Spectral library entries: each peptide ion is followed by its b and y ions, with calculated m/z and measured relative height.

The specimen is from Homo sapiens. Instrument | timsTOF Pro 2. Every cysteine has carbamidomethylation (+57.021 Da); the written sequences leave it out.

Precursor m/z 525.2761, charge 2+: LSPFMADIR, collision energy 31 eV
288.203(54) [y2]|403.230(12) [y3]|445.245(12) [b4]|474.267(27) [y4]|576.285(1) [b5]|605.308(100) [y5]|
647.322(10) [b6]|752.376(98) [y6]|762.349(7) [b7]|849.429(38) [y7]|936.461(25) [y8]

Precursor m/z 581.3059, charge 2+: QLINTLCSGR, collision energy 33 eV
479.203(100) [y4]|592.287(62) [y5]|693.335(70) [y6]|807.378(63) [y7]|920.462(56) [y8]

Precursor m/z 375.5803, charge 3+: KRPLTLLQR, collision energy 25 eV
303.178(86) [y2]|416.262(100) [y3]|495.340(51) [b4]|529.346(70) [y4]|596.388(41) [b5]|630.393(60) [y5]|
709.472(28) [b6]|743.477(39) [y6]|840.530(93) [y7]

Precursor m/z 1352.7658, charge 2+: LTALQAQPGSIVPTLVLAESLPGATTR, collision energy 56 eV
377.214(41) [y3]|448.251(100) [y4]|527.319(56) [b5]|598.356(78) [b6]|602.326(80) [y6]|715.410(47) [y7]|
726.414(65) [b7]|802.442(69) [y8]|931.484(60) [y9]|967.521(53) [b10]|1002.521(42) [y10]|1080.605(39) [b11]|
1115.605(29) [y11]|1179.673(43) [b12]|1214.674(40) [y12]|1327.758(81) [y13]|1525.858(41) [y15]

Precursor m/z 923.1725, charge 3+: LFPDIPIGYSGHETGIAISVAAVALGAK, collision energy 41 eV
261.160(40) [b2]|459.293(33) [y5]|473.239(31) [b4]|535.832(33) [y12++]|558.361(35) [y6]|586.324(26) [b5]|
629.398(30) [y7]|649.332(42) [b12++]|671.409(50) [y15++]|683.376(22) [b6]|700.435(21) [y8]|796.460(47) [b7]|
799.504(22) [y9]|832.970(42) [y18++]|876.486(75) [y19++]|884.949(50) [b17++]|886.536(23) [y10]|941.491(33) [b18++]|
958.018(48) [y20++]|985.007(24) [b19++]|986.529(29) [y21++]|999.620(29) [y11]|1043.071(42) [y22++]|1070.657(30) [y12]|
1091.597(100) [y23++]|1148.139(29) [y24++]|1205.652(68) [y25++]|1240.762(30) [y14]|1254.179(79) [y26++]|1297.658(26) [b12]|
1341.810(35) [y15]|1470.853(16) [y16]

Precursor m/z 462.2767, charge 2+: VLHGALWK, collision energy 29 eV
333.192(74) [y2]|350.219(94) [b3]|478.277(100) [b5]|574.335(55) [y5]|591.361(20) [b6]|711.394(61) [y6]

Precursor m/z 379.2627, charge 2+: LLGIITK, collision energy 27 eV
248.160(100) [y2]|284.197(78) [b3]|361.245(88) [y3]|397.281(55) [b4]|474.329(69) [y4]|531.350(73) [y5]|
644.434(76) [y6]